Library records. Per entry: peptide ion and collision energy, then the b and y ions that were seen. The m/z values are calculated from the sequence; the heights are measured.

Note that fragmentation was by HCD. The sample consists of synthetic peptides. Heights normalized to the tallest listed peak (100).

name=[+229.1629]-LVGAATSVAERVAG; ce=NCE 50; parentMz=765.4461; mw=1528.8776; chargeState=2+
m/e | Relative intensity (%) | assignment
----- | ----- | -----
147.08 | 7 | y2
246.14 | 3 | y3
343.25 | 100 | b1
402.25 | 30 | y4
442.32 | 31 | b2
499.34 | 35 | b3
531.29 | 4 | y5
570.38 | 52 | b4
602.33 | 4 | y6
641.42 | 27 | b5
701.39 | 3 | y7
742.47 | 12 | b6
788.43 | 4 | y8
829.50 | 11 | b7
889.47 | 2 | y9
928.57 | 1 | b8
960.51 | 1 | y10
999.60 | 1 | b9
1088.57 | 3 | y12
1187.64 | 2 | y13

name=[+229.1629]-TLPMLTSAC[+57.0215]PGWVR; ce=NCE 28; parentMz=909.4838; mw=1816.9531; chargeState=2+
m/e | Relative intensity (%) | assignment
----- | ----- | -----
175.12 | 12 | y1
331.22 | 47 | b1
444.30 | 100 | b2
614.34 | 12 | y5
672.40 | 8 | b4
774.37 | 6 | y6
785.48 | 9 | b5
886.53 | 7 | b6
932.44 | 6 | y8
973.56 | 3 | b7
1033.49 | 14 | y9
1044.60 | 8 | b8
1146.57 | 4 | y10
1204.63 | 13 | b9
1374.67 | 59 | y12
1487.75 | 7 | y13

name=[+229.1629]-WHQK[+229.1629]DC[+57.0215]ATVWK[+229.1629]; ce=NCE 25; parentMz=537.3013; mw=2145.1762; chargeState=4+
m/e | Relative intensity (%) | assignment
----- | ----- | -----
281.68 | 11 | y2^2
331.22 | 5 | y3^2
341.19 | 3 | b3^2
346.88 | 2 | b4^3
376.28 | 35 | y1
381.74 | 2 | y4^2
385.22 | 9 | b5^3
438.57 | 11 | b6^3
462.24 | 25 | b7^3
495.93 | 49 | b8^3
528.95 | 26 | b9^3
531.97 | 3 | y9^3
553.31 | 4 | b2
562.36 | 100 | y2
577.33 | 6 | b5^2
590.98 | 5 | b10^3
657.34 | 4 | b6^2
661.42 | 22 | y3
692.86 | 14 | b7^2
733.42 | 3 | y8^2
743.39 | 24 | b8^2
762.47 | 9 | y4
792.92 | 24 | b9^2
833.51 | 2 | y5
1108.57 | 1 | y7

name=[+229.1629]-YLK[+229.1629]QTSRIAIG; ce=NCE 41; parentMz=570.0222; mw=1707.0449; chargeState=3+
m/e | Relative intensity (%) | assignment
----- | ----- | -----
189.12 | 34 | y2
393.23 | 86 | b1
432.29 | 100 | b3^2
496.32 | 79 | b4^2
506.32 | 45 | b2
529.35 | 14 | y5
546.84 | 72 | b5^2
590.36 | 72 | b6^2
601.87 | 41 | y9^2
616.38 | 34 | y6
658.42 | 59 | y10^2
668.41 | 24 | b7^2
717.43 | 55 | y7
724.95 | 24 | b8^2
845.48 | 55 | y8
1315.83 | 10 | y10

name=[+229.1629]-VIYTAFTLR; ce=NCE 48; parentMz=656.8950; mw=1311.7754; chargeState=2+
m/e | Relative intensity (%) | assignment
----- | ----- | -----
175.12 | 100 | y1
288.20 | 18 | y2
329.24 | 90 | b1
389.25 | 7 | y3
442.32 | 58 | b2
536.32 | 5 | y4
605.39 | 36 | b3
607.36 | 8 | y5
706.43 | 39 | b4
708.40 | 5 | y6
777.47 | 24 | b5
871.47 | 7 | y7
924.54 | 4 | b6
984.55 | 6 | y8

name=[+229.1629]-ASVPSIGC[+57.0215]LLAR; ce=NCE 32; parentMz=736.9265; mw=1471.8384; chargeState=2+
m/e | Relative intensity (%) | assignment
----- | ----- | -----
175.12 | 35 | y1
246.16 | 5 | y2
301.21 | 43 | b1
359.24 | 4 | y3
388.24 | 63 | b2
472.32 | 3 | y4
487.31 | 100 | b3
493.78 | 4 | y9^2
584.36 | 2 | b4
632.35 | 2 | y5
671.39 | 11 | b5
689.38 | 9 | y6
784.48 | 11 | b6
802.46 | 3 | y7
841.50 | 7 | b7
889.49 | 4 | y8
986.55 | 80 | y9
1001.53 | 8 | b8
1085.61 | 9 | y10
1114.61 | 6 | b9
1172.65 | 21 | y11
1227.70 | 5 | b10
1298.73 | 5 | b11

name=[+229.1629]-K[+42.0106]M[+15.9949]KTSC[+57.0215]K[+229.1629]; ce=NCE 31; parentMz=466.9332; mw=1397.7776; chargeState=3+
m/e | Relative intensity (%) | assignment
----- | ----- | -----
268.66 | 5 | y2^2
312.17 | 6 | y3^2
338.21 | 45 | b3^2
362.70 | 2 | y4^2
376.28 | 85 | y1
388.73 | 32 | b4^2
432.25 | 12 | b5^2
536.31 | 100 | y2
623.34 | 81 | y3
724.39 | 36 | y4